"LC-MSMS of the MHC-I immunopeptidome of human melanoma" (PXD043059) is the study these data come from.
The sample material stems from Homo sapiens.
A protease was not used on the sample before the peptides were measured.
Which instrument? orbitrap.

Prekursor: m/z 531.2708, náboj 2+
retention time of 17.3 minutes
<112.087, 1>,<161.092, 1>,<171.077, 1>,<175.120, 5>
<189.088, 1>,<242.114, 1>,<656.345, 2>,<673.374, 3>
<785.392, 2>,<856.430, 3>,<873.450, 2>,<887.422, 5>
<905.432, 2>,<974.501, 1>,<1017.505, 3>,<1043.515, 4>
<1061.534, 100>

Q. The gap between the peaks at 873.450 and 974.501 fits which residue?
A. The interval measures 101.051 and matches threonine (T), residue mass 101.048.

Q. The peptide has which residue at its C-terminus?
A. Residue: arginine (R).

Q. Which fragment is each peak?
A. 175.120: y1, 673.374: y5, 873.450: y7, 974.501: y8, 189.088: b2, 887.422: b8, 656.345: y5-NH3, 785.392: y6-NH3, 856.430: y7-NH3, 171.077: b2-H2O, 242.114: b3-H2O, 161.092: a2, 1061.534: p, 112.087: immonium R-NH3

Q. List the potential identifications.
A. STAENIRDR
Confidence: confident

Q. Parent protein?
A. SEC14 domain and spectrin repeat-containing protein 1 (SESTD1, Q86VW0), residues 667 to 675.